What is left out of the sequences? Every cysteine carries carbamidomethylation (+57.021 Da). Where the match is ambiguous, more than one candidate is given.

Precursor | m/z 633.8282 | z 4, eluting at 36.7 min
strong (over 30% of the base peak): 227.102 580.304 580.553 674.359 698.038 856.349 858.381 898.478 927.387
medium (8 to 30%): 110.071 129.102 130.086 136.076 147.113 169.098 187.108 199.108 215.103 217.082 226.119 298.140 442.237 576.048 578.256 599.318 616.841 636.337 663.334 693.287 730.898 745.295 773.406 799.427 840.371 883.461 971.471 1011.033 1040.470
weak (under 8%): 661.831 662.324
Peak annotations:
* 147.11 = y1 +K
* 883.46 = y8
* 442.24 = y8^2
* 616.84 = y11^2 +VHI
* 674.36 = y12^2 +D
* 730.90 = y13^2 +I
* 799.43 = y14^2 +H
* 898.48 = y16^2 +PT
* 599.32 = y16^3
* 1011.03 = y18^2 +PQ
* 698.04 = y19^3 +A
* 773.41 = y21^3 +PE
* 580.30 = y21^4
* 215.10 = b2 +VD
* 129.10 = y1-H2O
* 130.09 = y1-NH3
* 187.11 = a2
* 298.14 = int. PEA
* 110.07 = H immonium
* 580.55 = y21^4+i
Proposed peptide: VDPEAPQPTHIDVHIHQESALAK
ID confidence: 90%
Runners-up: none close
Molecular formula: C111H174N32O36; Precursor error: +2.7 ppm; Share of listed intensity explained: 56%; Cleavages seen: 10 of 22; Protein: Transmembrane protein 176A (Tmem176a, Q9DCS1); Position in protein: 13-35; Order taken from the database: V1-D2, P3-E4, P6-Q7, P8-T9, V13-I15, H16-A22
Likely also present: DKEAEDGIIAYDDCGVK (3+, m/z 633.29): y6 693.29, y7 856.35, b8 858.38, y8 927.39, b9 971.47, y9 1040.47

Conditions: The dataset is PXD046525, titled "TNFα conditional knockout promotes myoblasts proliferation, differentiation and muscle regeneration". The sample was taken from Mus musculus. Experimental condition: material: primary myoblasts; genotype: floxed control (Tnf flox); time: 2 days differentiation; extract: cytoplasmic protein fraction. The digesting enzyme was trypsin. Instrument: Orbitrap Exploris 480; fragmentation: HCD.